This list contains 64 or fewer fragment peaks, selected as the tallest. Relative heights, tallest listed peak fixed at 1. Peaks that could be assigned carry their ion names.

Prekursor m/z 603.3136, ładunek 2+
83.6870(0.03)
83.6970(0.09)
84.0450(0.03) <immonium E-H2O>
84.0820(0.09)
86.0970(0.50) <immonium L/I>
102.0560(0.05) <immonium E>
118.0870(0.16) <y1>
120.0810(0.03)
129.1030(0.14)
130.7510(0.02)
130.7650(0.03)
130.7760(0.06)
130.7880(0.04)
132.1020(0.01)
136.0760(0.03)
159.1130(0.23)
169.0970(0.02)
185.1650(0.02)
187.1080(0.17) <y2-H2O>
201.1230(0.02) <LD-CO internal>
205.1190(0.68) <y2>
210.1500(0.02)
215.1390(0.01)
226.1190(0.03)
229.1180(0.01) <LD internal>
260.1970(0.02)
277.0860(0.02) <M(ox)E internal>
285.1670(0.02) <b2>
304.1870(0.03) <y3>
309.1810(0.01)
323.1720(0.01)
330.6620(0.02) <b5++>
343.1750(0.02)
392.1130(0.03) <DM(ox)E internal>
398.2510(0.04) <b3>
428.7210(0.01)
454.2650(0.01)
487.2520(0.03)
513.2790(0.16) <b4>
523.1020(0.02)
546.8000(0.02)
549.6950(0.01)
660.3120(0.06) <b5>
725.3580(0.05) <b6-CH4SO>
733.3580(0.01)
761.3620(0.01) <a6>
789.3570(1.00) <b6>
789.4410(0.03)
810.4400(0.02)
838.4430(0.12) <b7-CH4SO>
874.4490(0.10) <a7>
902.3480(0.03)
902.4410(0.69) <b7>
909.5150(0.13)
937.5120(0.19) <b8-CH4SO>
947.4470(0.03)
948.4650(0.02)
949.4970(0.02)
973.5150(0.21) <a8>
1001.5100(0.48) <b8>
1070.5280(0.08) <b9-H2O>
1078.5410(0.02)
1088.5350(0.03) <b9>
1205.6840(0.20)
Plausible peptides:
- RQLDM(ox)ELVSV | firm, 99%
Calculated mass: 1204.6122 Da; Bonds covered: 8 of 9; Protein match: REST corepressor 1 (RCOR1, Q9UKL0); Measured neutral mass: 1204.613 Da; Order not shown by the fragments: R1-Q2

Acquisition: organism=Homo sapiens. Conditions of this sample: material: leukemic blasts; clinical group: acute myeloid leukemia; extract: MHC class I peptides. Digestion enzyme: none used. Run on Q Exactive HF.